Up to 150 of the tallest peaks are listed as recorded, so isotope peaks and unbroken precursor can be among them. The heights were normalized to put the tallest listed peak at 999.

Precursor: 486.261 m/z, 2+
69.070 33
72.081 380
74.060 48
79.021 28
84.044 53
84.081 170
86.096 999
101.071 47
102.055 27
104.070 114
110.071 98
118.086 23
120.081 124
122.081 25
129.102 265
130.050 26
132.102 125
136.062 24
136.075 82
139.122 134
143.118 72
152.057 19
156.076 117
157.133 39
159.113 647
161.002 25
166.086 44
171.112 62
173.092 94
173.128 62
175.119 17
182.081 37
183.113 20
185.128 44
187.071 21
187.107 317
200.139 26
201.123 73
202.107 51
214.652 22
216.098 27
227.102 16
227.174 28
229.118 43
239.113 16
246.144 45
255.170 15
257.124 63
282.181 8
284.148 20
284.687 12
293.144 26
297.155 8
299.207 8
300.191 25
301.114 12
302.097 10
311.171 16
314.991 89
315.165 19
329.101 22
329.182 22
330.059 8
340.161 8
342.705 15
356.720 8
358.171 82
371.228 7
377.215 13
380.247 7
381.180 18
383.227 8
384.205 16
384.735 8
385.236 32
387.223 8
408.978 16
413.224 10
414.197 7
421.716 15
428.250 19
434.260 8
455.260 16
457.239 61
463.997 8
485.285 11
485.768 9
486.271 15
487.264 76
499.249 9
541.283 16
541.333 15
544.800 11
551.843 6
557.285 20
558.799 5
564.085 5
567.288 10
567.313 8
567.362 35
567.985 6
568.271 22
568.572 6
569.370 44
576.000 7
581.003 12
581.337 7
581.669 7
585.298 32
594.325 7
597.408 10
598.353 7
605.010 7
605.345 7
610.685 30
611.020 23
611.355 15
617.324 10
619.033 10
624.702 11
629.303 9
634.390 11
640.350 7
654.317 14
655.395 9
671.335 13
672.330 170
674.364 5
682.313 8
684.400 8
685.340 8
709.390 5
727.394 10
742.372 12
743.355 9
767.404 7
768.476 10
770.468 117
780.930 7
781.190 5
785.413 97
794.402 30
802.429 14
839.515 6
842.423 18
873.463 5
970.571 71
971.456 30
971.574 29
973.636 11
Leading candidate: SVISQVTTH [99%]
Modifications: none; Elemental formula: C41H70N12O15; Theoretical neutral mass: 970.5084 Da; Share of listed intensity explained: 53%; Cleavages seen: 7 of 8; From protein: Leucine--tRNA ligase, mitochondrial (LARS2, Q15031); Residues: 734-742; Organism: Homo sapiens
Assigned peaks:
72.08,Imm-V
74.06,Imm-T
84.04,Imm-Q-17
86.10,Imm-L/I
101.07,Imm-Q
110.07,Imm-H
156.08,y1
159.11,a2
173.13,int(IS-28)
183.11,int(IS-18)
187.11,b2
201.12,int(IS)
216.10,int(SQ)
239.11,y2-18
257.12,y2
282.18,b3-18
284.15,y5-18^2
297.16,int(SQV-18)
300.19,b3
311.17,int(ISQ-18)
315.17,int(SQV)
329.18,int(ISQ)
340.16,y3-18
358.17,y3
384.21,y7-18^2
387.22,b4
428.25,int(VISQ)
457.24,y4
567.29,y5-18
568.27,y5-17
585.30,y5
654.32,y6-18
672.33,y6
767.40,y7-18
785.41,y7

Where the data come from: The study covers Homo sapiens and Human immunodeficiency virus 1. Conditions of this sample: strain: CD4.221-C*12:02; material: B lymphoblastoid cells; treatment: HIV-1 NL4-3 infection; genotype: virus wild type; time: 3 days post infection; extract: HLA class I peptides (W6/32 immunoprecipitation); fraction: odd fraction pool. These are peptides measured without any protease digest. Acquired on Q Exactive HF.